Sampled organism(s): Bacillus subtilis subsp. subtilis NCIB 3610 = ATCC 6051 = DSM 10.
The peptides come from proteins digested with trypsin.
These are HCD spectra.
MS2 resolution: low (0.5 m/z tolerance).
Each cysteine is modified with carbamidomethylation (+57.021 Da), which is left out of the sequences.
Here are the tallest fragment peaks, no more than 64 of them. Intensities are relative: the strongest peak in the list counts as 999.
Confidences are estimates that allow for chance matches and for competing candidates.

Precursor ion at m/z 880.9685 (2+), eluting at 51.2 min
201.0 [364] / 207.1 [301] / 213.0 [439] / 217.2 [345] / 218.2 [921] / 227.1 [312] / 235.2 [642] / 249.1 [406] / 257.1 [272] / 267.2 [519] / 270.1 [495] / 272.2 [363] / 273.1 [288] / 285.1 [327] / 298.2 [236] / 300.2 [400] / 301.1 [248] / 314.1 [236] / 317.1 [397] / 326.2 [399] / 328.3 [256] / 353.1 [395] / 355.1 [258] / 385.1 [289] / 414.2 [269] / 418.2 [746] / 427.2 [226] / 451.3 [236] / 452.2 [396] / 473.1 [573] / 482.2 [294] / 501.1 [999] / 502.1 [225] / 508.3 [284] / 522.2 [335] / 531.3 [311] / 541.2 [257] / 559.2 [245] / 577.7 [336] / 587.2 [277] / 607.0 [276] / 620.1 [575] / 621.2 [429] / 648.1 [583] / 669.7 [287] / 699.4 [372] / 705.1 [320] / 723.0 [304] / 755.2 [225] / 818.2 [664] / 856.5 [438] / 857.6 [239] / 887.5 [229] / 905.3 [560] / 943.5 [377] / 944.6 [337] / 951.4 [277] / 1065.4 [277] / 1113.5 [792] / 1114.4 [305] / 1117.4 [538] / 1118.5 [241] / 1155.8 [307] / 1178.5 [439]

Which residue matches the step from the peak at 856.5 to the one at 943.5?
The gap equals 87.0 and corresponds to serine (S), which has a residue mass of 87.0.

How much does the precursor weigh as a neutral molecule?
Take the m/z, subtract 1.00728, multiply what remains by 2, and you get 1759.922 Da.

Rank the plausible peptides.
AYEHFGLSPDIITVAK 99%

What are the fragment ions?
501.1 (b4); 1113.5 (y11); 418.2 (y4); 818.2 (b7); 648.1 (b5); 473.1 (a4); 905.3 (b8); 1117.4 (b10); 856.5 (y8); 317.1 (y3); 943.5 (y9); 699.4 (y13++); 705.1 (b6); 531.3 (y5); 1114.4 (y11 iso1); 207.1 (a2); 559.2 (b10++); 1118.5 (b10 iso1); 857.6 (y8 iso1); 502.1 (b4 iso1)